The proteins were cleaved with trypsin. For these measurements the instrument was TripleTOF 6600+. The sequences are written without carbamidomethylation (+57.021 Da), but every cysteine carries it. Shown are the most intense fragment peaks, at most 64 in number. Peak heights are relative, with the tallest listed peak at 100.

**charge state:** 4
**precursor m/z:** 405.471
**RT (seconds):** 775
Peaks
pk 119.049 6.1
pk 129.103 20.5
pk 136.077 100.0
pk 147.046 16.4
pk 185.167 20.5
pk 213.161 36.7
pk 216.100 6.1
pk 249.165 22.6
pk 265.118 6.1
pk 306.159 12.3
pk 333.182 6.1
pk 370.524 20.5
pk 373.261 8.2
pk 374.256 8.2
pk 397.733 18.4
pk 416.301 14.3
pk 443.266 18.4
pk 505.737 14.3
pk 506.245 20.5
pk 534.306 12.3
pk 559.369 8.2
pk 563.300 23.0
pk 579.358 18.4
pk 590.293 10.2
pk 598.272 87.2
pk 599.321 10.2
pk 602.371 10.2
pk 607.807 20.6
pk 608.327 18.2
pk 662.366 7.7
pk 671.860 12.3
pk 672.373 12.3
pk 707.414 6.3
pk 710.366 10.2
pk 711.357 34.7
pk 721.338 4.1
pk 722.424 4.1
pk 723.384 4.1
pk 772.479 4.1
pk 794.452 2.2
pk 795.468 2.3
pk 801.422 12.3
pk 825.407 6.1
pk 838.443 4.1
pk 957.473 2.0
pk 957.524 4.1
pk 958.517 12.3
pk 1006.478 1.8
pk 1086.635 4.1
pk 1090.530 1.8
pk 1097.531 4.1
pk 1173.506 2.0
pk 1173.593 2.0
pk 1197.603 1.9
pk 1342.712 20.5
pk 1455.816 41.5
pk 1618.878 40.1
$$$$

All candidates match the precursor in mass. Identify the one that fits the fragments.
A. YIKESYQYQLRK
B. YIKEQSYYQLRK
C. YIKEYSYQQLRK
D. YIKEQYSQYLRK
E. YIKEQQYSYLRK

Answer D: YIKEQYSQYLRK. How many b and y ions does each candidate match? 6 for A, 7 for B, 5 for C, 11 for D and 7 for E.

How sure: 99%
Peak assignments:
416.301	y3 +LRK
579.358	y4 +Y
707.414	y5 +Q
794.452	y6 +S
397.733	y6²⁺
957.524	y7 +Y
607.807	y9²⁺ +EQ
1342.712	y10 +K
671.860	y10²⁺
1455.816	y11 +I
825.407	b6
129.103	y1-H2O
1197.603	y9-NH3
136.077	imm Y